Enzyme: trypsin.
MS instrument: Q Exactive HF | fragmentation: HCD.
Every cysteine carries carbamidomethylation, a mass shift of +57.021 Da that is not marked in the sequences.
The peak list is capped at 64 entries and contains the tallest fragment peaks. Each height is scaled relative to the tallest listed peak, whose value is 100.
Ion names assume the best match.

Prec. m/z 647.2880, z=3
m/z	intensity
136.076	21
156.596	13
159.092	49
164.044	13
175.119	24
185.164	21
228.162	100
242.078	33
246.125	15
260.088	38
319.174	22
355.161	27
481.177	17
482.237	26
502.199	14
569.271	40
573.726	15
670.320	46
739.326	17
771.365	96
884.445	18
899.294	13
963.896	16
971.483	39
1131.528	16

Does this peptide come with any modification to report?
Nope.

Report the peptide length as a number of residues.
Residue count: 17.

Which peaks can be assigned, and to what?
[(175.119, "y1"), (319.174, "y3"), (482.237, "y4"), (569.271, "y5"), (670.320, "y6"), (771.365, "y7"), (884.445, "y8"), (971.483, "y9"), (260.088, "b3"), (242.078, "b3-H2O"), (355.161, "b4-H2O"), (136.076, "imm(Y)"), (159.092, "imm(W)")]

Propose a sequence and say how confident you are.
DGSLYSWCSLTTSYSGR (confidence 0.99)